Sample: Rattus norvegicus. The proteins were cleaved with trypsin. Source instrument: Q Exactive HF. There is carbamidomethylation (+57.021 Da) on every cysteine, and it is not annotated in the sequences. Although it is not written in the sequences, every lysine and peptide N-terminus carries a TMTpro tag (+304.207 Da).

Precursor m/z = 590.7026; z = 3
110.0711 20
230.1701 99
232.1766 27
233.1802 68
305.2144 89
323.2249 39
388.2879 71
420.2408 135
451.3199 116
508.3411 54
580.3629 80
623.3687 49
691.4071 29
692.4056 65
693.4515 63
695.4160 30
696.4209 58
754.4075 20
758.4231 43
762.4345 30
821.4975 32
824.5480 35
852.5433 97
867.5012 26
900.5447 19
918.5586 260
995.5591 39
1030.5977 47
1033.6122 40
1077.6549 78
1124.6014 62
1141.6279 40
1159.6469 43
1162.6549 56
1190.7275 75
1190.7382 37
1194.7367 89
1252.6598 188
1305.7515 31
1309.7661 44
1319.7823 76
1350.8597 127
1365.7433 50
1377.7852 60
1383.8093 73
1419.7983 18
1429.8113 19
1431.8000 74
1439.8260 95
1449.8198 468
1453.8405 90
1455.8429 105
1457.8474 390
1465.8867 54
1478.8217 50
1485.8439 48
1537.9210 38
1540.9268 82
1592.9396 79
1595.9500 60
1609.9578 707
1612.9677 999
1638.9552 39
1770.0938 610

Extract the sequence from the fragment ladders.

Precursor at m/z 590.7026 and 3+, hence neutral mass 1769.086 Da.

Start at 19.018 (water plus a proton) and follow the y series from the C-terminus:
y1 451.3199: +432.3021 = K(+304.21)
y2 580.3629: +129.0430 = E
y3 693.4515: +113.0886 = L/I
y4 821.4975: +128.0460 = Q
y5 918.5586: +97.0611 = P
y6 1350.8597: +432.3011 = K(+304.21)
MH+ exceeds the last y ion by 419.23, corresponding to D with the terminal +304.21

b series, read from the N-terminus, beginning at a proton (1.007):
b1 420.2408: +419.2335 = D with the terminal +304.21
b2 852.5433: +432.3025 = K(+304.21)
b4 1077.6549: +225.1116 = possibly P + Q
b5 1190.7382: +113.0833 = L/I
b6 1319.7823: +129.0441 = E
Mass difference, last b ion to MH+ minus H2O: 432.30 = K(+304.21)

The assignment is DKPQLEK, and calculation gives its mass as 1769.087 Da. Note that the steps do not separate L from I.

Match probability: 99%
Peak labels: tag ion (305.2144), b1+ (420.2408), y1+ (451.3199), y2+ (580.3629), y3+ (693.4515), y4+ (821.4975), a2+ (824.5480), b2+ (852.5433), y5-H2O+ (900.5447), y5+ (918.5586), b4+ (1077.6549), b5+ (1190.7382), b6+ (1319.7823), y6+ (1350.8597), precursor+ (1770.0938)